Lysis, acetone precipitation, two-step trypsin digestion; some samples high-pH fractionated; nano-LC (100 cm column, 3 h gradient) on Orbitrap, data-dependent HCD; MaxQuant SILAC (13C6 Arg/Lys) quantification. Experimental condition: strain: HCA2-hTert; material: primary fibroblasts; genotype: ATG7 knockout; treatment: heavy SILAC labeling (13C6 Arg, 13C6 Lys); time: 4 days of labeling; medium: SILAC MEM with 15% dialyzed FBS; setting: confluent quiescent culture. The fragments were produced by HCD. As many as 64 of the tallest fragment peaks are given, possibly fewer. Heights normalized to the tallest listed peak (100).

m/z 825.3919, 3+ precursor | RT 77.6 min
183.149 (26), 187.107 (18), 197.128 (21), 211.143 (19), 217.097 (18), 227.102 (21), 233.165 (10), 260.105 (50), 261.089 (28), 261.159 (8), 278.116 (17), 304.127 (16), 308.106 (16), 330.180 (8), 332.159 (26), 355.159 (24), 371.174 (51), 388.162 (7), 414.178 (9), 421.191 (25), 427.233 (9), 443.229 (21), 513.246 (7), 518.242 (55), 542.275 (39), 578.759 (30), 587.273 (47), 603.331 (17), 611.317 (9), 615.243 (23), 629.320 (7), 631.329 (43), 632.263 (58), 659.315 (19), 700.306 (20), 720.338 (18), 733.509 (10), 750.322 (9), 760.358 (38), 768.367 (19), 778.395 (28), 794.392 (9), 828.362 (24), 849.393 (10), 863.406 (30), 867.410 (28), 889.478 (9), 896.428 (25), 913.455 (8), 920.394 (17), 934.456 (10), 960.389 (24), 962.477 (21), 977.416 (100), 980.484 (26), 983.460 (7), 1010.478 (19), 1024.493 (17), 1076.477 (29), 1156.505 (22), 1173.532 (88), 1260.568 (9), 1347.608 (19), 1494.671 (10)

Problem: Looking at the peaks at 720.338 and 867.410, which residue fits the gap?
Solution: The match is phenylalanine (F): gap 147.072, residue mass 147.068.

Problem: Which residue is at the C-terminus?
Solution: Methionine [M].

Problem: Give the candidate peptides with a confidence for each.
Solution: VSYPLC[+57.0215]FIFSSPVGC[+57.0215]KPEQQM - 99%

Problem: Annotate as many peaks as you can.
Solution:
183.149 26 internal PL-CO
187.107 18 b2
197.128 21 internal PV
211.143 19 internal PL
217.097 18 ?
227.102 21 internal PE
233.165 10 internal FI-CO
260.105 50 y2-H2O
261.089 28 y2-NH3
261.159 8 internal FI
278.116 17 y2
304.127 16 ?
308.106 16 internal C[+57.0215]F
330.180 8 ?
332.159 26 b3-H2O
355.159 24 internal PEQ
371.174 51 internal PLC[+57.0215]
388.162 7 y3-H2O
414.178 9 internal PVGC[+57.0215]
421.191 25 internal LC[+57.0215]F
427.233 9 ?
443.229 21 ?
513.246 7 ?
518.242 55 internal PLC[+57.0215]F
542.275 39 internal PVGC[+57.0215]K
578.759 30 y10-NH3++
587.273 47 y10++
603.331 17 ?
611.317 9 ?
615.243 23 y5-NH3
629.320 7 ?
631.329 43 internal PLC[+57.0215]FI
632.263 58 y5
659.315 19 ?
700.306 20 ?
720.338 18 b6
733.509 10 ?
750.322 9 ?
760.358 38 y6
768.367 19 ?
778.395 28 internal PLC[+57.0215]FIF
794.392 9 ?
828.362 24 ?
849.393 10 b7-H2O
863.406 30 ?
867.410 28 b7
889.478 9 ?
896.428 25 ?
913.455 8 ?
920.394 17 y7
934.456 10 ?
960.389 24 y8-NH3
962.477 21 b8-H2O
977.416 100 y8
980.484 26 b8
983.460 7 ?
1010.478 19 ?
1024.493 17 ?
1076.477 29 y9
1156.505 22 y10-NH3
1173.532 88 y10
1260.568 9 y11
1347.608 19 y12
1494.671 10 y13

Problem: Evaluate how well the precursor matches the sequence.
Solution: Theoretical m/z = 825.3899, thus error = +2.4 ppm.

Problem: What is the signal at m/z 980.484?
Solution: The ion observed at m/z 980.484 is b8. It represents the first 8 residues (VSYPLCFI), charge 1+.